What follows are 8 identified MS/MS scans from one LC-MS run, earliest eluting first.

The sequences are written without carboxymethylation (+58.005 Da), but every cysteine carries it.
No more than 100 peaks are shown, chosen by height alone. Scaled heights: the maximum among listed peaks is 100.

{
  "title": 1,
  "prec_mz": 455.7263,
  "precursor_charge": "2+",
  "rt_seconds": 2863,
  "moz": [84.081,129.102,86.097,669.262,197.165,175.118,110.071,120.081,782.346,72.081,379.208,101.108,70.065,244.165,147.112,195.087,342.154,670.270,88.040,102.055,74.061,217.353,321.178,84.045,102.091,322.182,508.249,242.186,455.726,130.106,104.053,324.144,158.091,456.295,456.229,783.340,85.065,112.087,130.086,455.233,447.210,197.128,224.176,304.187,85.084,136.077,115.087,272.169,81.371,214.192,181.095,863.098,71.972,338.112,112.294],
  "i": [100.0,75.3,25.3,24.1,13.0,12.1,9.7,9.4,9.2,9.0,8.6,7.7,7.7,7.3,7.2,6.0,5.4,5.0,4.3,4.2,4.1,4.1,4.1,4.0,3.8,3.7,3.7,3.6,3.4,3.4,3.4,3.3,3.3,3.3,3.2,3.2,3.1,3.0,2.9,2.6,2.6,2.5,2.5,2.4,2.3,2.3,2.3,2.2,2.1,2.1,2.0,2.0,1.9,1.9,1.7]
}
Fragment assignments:
- 84.045: imm E-H2O
- 84.081: imm K-NH3
- 85.084: imm K-NH3 13C
- 86.097: imm L/I
- 101.108: a1
- 102.055: imm E
- 112.087: imm R-NH3
- 120.081: imm F
- 158.091: y1-NH3
- 175.118: y1
- 214.192: a2
- 224.176: b2-H2O
- 242.186: b2
- 379.208: y3
- 447.210: prec-NH3++
- 455.726: prec++
- 456.229: prec++ 13C
- 508.249: y4
- 669.262: y5
- 670.270: y5 13C
- 782.346: y6
Possible peptides:
* KICEGFR (confident, 99%)
Error: +0.2 ppm; Intensity explained: 53%; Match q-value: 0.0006; Order not fixed by the main ion series: G5-F6

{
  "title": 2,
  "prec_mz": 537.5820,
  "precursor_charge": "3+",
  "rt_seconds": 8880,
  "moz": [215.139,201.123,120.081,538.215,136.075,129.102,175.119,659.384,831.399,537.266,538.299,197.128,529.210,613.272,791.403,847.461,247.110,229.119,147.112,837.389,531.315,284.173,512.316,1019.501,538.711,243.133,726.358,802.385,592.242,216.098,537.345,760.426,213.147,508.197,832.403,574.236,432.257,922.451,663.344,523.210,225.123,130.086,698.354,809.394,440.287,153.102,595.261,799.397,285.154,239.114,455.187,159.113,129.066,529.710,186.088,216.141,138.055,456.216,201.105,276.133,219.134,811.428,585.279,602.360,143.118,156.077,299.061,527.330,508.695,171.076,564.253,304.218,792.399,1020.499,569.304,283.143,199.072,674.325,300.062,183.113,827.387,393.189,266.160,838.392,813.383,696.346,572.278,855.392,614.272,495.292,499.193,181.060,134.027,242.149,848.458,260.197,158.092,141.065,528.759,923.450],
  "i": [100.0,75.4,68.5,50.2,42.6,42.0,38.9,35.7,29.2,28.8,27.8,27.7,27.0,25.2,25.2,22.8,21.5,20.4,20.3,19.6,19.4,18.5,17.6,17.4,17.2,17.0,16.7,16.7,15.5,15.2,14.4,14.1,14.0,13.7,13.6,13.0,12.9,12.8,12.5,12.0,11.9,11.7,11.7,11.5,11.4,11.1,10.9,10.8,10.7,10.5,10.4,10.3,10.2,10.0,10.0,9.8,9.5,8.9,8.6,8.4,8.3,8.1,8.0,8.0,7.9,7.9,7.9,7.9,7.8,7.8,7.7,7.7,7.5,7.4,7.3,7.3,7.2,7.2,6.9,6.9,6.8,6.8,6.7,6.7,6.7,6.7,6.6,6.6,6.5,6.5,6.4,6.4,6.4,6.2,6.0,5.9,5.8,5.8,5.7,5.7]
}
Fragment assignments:
- 158.092: y1-NH3
- 175.119: y1
- 239.114: b2
- 455.187: b4
- 564.253: a5
- 574.236: b5-H2O
- 592.242: b5
- 663.344: y5
- 791.403: y6
- 922.451: y7
- 923.450: y7 13C
- 1019.501: y8
- 1020.499: y8 13C
Possible peptides:
* HTTDHPMQCILTR (fairly confident, 90%)
Error: -6.2 ppm; Intensity explained: 12%; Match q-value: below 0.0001; Order not fixed by the main ion series: H1-T2, T3-D4, C9-T12

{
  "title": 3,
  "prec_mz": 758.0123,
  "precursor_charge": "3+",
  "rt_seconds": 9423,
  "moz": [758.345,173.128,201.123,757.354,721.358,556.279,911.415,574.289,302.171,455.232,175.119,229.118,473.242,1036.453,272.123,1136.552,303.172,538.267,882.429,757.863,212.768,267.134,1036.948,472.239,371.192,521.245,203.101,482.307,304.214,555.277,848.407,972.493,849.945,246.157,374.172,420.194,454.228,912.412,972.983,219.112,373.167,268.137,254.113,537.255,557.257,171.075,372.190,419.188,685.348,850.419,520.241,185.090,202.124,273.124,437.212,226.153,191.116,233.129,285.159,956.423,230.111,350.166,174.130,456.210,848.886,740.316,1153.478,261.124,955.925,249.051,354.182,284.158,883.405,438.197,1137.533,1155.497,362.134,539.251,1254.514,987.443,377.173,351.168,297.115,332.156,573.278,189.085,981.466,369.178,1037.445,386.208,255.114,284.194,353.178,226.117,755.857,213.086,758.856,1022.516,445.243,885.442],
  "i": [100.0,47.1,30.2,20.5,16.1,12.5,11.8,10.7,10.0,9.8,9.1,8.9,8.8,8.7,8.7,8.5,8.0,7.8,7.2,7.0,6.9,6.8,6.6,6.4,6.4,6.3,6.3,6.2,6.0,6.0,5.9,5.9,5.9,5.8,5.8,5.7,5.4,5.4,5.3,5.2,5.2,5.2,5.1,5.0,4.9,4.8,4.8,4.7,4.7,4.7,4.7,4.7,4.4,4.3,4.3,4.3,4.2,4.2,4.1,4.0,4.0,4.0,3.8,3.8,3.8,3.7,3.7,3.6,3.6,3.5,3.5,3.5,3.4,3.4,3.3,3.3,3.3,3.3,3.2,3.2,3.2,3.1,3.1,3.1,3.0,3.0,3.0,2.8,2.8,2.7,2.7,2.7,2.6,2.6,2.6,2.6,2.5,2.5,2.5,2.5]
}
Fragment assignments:
- 173.128: a2
- 174.130: a2 13C
- 175.119: y1
- 201.123: b2
- 202.124: b2 13C
- 362.134: b3
- 456.210: y7++
- 755.857: y12++
- 848.407: y14++
- 911.415: y7
- 912.412: y7 13C
- 1036.453: y17++
- 1036.948: y17++ 13C
- 1037.445: y17++ 13C2
- 1136.552: y9
Possible peptides:
* SICSQGQWSTPKPHCQVNR (fairly confident, 90%)
Error: -0.4 ppm; Intensity explained: 22%; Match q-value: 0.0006; Order not fixed by the main ion series: S1-I2, S4-Q5, G6-Q7, W8-T10, P11-K12, P13-N18

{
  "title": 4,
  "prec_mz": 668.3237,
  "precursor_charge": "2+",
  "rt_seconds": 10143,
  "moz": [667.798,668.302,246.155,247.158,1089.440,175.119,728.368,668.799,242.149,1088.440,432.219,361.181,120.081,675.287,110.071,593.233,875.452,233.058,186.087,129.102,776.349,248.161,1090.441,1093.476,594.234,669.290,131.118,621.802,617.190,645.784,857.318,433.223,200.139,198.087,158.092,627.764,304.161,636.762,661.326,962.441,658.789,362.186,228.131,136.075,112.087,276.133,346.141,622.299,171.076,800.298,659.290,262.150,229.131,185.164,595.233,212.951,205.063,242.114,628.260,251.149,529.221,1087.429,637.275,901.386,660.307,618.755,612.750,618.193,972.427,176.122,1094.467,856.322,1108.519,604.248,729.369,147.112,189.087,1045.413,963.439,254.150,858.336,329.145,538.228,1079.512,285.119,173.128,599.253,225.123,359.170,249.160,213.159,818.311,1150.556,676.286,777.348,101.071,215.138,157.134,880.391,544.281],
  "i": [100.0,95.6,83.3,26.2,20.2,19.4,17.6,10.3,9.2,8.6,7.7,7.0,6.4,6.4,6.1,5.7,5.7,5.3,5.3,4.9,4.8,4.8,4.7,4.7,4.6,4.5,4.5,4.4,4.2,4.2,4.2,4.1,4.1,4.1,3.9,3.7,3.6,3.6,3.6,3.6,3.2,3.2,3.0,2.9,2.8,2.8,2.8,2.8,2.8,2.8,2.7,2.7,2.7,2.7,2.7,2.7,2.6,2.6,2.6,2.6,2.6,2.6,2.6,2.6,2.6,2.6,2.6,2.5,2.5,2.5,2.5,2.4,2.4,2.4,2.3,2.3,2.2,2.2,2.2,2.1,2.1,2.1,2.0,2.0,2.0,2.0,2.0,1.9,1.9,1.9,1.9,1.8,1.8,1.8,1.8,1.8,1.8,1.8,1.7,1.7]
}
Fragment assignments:
- 101.071: imm Q
- 112.087: imm R-NH3
- 120.081: imm F
- 158.092: a2
- 175.119: y1
- 176.122: y1 13C
- 186.087: b2
- 229.131: a3
- 262.150: y2
- 544.281: y6
- 728.368: y8
- 729.369: y8 13C
- 1079.512: y11
- 1150.556: y12
Possible peptides:
* GQAGFFPSPGGASR (confident, 99%)
Error: -2.9 ppm; Intensity explained: 11%; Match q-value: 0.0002; Order not fixed by the main ion series: G1-Q2, G4-F6, P7-S8, P9-A12

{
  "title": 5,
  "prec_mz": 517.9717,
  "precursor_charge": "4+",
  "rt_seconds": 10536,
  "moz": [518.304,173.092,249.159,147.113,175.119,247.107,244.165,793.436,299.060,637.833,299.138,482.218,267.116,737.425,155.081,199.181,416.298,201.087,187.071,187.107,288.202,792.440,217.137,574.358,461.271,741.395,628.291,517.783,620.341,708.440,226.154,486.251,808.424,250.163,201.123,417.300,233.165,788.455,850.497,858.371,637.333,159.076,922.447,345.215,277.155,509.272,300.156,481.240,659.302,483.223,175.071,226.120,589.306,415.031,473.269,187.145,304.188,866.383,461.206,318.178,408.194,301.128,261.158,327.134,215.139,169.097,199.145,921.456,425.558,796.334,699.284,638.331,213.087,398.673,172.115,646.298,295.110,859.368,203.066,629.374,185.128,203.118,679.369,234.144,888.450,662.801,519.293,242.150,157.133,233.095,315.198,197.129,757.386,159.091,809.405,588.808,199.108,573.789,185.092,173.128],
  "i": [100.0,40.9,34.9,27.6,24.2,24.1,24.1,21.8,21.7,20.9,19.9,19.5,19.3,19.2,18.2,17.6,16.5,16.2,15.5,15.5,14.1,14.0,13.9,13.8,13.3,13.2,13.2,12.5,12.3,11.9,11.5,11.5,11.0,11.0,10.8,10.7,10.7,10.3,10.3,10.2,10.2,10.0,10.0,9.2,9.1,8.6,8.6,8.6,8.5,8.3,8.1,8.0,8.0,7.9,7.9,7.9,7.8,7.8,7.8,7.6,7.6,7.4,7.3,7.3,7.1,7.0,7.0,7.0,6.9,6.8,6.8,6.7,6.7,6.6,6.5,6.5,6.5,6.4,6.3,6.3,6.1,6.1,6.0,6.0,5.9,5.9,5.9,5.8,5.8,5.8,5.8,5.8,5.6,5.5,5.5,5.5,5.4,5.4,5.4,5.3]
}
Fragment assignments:
- 147.113: y1
- 173.092: a2
- 201.087: b2
- 226.154: y2-H2O
- 244.165: y2
- 315.198: y3
- 473.269: y5
- 620.341: y6
- 659.302: y11++
- 757.386: y7
Possible peptides:
* AEDSGEYHCVYHFASAPK (fairly confident, 90%)
Error: -2.7 ppm; Intensity explained: 14%; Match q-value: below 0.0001; Order not fixed by the main ion series: A1-E2, D3-Y7, H8-Y11, A14-S15
Likely co-fragmented peptide: GELYIGGLSK/2 at m/z 518.79, with b2 187.071, y2 234.144, b3 300.156, y5 461.271, y6 574.358, y8 850.497

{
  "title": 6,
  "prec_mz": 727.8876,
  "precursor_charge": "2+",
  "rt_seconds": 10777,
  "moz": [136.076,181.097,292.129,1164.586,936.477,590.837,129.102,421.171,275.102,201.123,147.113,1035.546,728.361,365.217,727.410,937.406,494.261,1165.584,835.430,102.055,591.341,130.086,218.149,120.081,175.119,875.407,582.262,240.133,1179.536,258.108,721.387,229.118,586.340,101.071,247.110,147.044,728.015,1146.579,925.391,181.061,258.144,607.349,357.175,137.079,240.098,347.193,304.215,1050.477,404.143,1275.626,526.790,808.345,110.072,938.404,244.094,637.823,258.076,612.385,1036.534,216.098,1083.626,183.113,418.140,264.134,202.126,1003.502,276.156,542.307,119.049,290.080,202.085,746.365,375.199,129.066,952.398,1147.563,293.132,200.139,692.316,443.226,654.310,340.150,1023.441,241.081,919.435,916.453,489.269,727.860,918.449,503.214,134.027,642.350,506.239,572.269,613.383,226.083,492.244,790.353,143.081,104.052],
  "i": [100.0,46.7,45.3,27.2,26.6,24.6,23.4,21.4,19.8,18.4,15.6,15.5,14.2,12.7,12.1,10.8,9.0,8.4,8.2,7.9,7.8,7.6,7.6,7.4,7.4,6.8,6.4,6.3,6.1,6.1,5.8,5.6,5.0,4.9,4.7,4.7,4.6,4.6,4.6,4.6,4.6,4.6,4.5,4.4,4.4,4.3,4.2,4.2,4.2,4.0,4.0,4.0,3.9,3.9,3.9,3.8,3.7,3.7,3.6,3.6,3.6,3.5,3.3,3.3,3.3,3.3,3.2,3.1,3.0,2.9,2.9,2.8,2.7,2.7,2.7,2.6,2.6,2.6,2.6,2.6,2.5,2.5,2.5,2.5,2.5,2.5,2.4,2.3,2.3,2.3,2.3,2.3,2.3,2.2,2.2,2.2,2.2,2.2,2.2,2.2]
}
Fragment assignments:
- 129.102: y1-H2O
- 130.086: y1-NH3
- 147.113: y1
- 247.110: a2
- 275.102: b2
- 489.269: y4
- 542.307: y10++
- 586.340: y5
- 590.837: y11++
- 591.341: y11++ 13C
- 1083.626: y10
Possible peptides:
* ICPPSSLLPADRK (fairly confident, 90%)
Error: +0.5 ppm; Intensity explained: 15%; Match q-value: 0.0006; Order not fixed by the main ion series: I1-C2, P4-L8, A10-R12
Likely co-fragmented peptide: YQEVTNNLEFAK/2 at m/z 728.36, with y2 218.149, b2 292.129, y3 365.217, b3 421.171, y4 494.261, y6 721.387, y7 835.430, y8 936.477, y9 1035.546, y10 1164.586

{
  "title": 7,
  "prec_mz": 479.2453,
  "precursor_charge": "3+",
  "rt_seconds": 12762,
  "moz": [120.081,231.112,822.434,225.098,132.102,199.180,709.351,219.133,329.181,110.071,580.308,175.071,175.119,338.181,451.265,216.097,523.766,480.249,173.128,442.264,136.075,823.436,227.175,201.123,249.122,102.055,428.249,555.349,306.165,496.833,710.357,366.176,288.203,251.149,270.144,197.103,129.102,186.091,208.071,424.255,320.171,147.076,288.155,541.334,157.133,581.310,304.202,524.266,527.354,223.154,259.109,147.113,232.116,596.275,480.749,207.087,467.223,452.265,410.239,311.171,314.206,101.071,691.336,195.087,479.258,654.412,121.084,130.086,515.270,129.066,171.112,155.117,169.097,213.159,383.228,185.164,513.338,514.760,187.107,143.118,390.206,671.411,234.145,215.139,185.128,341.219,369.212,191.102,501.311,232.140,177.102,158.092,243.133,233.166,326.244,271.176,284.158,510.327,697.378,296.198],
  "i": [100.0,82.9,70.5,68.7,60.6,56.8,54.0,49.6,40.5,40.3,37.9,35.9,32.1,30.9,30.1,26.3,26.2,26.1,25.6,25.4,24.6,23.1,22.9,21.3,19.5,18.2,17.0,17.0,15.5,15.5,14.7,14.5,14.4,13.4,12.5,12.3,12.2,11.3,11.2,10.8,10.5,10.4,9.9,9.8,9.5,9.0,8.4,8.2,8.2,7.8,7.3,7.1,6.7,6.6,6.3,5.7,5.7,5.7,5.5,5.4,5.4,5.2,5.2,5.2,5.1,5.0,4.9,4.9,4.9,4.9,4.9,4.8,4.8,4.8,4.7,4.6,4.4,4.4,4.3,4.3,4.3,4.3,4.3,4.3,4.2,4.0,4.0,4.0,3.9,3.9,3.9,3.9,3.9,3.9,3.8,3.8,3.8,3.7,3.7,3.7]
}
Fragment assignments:
- 102.055: a1
- 110.071: imm H
- 120.081: imm F
- 121.084: imm F 13C
- 136.075: imm Y
- 158.092: y1-NH3
- 175.119: y1
- 249.122: a2
- 259.109: b2-H2O
- 271.176: y2-NH3
- 288.203: y2
- 320.171: int(LSH-H2O)
- 338.181: int(LSH)
- 390.206: b3
- 451.265: y3
- 452.265: y3 13C
- 467.223: int(SHLE)
- 514.760: y8-H2O++
- 523.766: y8++
- 524.266: y8++ 13C
- 580.308: y4
- 581.310: y4 13C
- 691.336: y5-H2O
- 709.351: y5
- 710.357: y5 13C
- 822.434: y6
- 823.436: y6 13C
Possible peptides:
* EFLSHLEEYLR (confident, 99%)
Error: -0.2 ppm; Intensity explained: 39%; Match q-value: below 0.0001; Order not fixed by the main ion series: E1-L3, S4-H5

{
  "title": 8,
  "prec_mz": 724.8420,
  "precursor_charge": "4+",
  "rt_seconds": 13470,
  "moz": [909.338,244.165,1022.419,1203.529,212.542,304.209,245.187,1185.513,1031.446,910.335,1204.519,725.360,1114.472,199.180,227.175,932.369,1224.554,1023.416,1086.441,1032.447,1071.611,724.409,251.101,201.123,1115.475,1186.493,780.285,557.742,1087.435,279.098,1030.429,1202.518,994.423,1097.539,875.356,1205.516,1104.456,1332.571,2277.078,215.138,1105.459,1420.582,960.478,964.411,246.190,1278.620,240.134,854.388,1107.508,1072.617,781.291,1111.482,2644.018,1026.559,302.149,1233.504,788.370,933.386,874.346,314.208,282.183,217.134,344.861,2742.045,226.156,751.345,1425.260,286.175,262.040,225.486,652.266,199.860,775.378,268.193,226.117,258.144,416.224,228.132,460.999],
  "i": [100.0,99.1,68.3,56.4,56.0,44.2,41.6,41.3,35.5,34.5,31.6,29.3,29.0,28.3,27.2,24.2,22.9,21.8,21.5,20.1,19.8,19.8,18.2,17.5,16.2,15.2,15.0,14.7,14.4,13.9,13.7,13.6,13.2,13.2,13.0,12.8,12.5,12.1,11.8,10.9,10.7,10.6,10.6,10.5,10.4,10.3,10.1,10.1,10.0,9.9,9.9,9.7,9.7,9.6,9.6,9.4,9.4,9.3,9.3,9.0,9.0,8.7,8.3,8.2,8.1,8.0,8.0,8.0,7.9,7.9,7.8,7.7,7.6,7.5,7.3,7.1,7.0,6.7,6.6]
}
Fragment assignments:
- 226.156: y2-H2O
- 244.165: y2
- 314.208: int(IIS)
- 788.370: y13++
- 909.338: b7
- 910.335: b7 13C
- 960.478: y8
- 994.423: a8
- 1022.419: b8
- 1023.416: b8 13C
- 1097.539: y9
Possible peptides:
* CFRGEEEIISVLDYSHCSLQQVPK (fairly confident, 90%)
Error: -1.0 ppm; Intensity explained: 26%; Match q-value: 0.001; Order not fixed by the main ion series: C1-E7, I9-V11, L12-S15, C17-V22, P23-K24

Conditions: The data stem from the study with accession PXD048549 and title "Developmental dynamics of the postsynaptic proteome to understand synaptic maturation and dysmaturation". The study's record names Callithrix jacchus and Mus musculus. The protease used was trypsin. The measurements used Q Exactive HF-X as the mass spectrometer and HCD for fragmentation.